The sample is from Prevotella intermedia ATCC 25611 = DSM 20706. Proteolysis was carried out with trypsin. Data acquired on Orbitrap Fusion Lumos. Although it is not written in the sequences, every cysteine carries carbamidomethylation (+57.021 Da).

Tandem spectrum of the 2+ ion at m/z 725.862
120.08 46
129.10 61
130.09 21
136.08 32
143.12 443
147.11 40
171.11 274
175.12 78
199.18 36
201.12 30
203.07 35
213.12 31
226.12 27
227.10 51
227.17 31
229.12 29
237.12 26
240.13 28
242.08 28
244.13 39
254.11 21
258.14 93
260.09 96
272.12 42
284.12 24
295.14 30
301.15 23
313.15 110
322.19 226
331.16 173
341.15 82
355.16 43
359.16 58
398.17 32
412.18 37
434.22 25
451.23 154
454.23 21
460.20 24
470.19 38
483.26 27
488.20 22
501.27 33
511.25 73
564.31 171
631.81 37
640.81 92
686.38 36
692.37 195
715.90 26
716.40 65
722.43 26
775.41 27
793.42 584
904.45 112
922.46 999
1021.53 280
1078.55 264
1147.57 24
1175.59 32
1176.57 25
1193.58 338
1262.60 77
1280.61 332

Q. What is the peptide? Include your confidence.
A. GLSN[Deamidated]GVETQLEFR
Conf.: very strong

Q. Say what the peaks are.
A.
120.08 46 immonium F
129.10 61 ?
130.09 21 ?
136.08 32 ?
143.12 443 a(2)
147.11 40 ?
171.11 274 b(2)
175.12 78 y(1)
199.18 36 ?
201.12 30 int. LS
203.07 35 int. SN[Deamidated]
213.12 31 ?
226.12 27 ?
227.10 51 ?
227.17 31 ?
229.12 29 int. VE
237.12 26 ?
240.13 28 b(3)-H2O
242.08 28 int. SN[Deamidated]G-H2O
244.13 39 ?
254.11 21 ?
258.14 93 b(3)
260.09 96 int. SN[Deamidated]G
272.12 42 int. N[Deamidated]GV
284.12 24 ?
295.14 30 ?
301.15 23 ?
313.15 110 ?
322.19 226 y(2)
331.16 173 ?
341.15 82 int. ETQ-H2O
355.16 43 b(4)-H2O
359.16 58 int. ETQ
398.17 32 ?
412.18 37 b(5)-H2O
434.22 25 ?
451.23 154 y(3)
454.23 21 ?
460.20 24 ?
470.19 38 ?
483.26 27 ?
488.20 22 ?
501.27 33 ?
511.25 73 b(6)-H2O
564.31 171 y(4)
631.81 37 y(11)-H2O^2
640.81 92 y(11)^2
686.38 36 ?
692.37 195 y(5)
715.90 26 ?
716.40 65 ?
722.43 26 ?
775.41 27 y(6)-H2O
793.42 584 y(6)
904.45 112 y(7)-H2O
922.46 999 y(7)
1021.53 280 y(8)
1078.55 264 y(9)
1147.57 24 ?
1175.59 32 ?
1176.57 25 ?
1193.58 338 y(10)
1262.60 77 y(11)-H2O
1280.61 332 y(11)

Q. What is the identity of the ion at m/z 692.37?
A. m/z 692.37 is due to y(5), that is, the last 5 residues (QLEFR), charge 1+.

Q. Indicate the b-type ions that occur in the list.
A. b2 and b3.

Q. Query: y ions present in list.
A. y1, y2, y3, y4, y5, y6, y7, y8, y9, y10 and y11.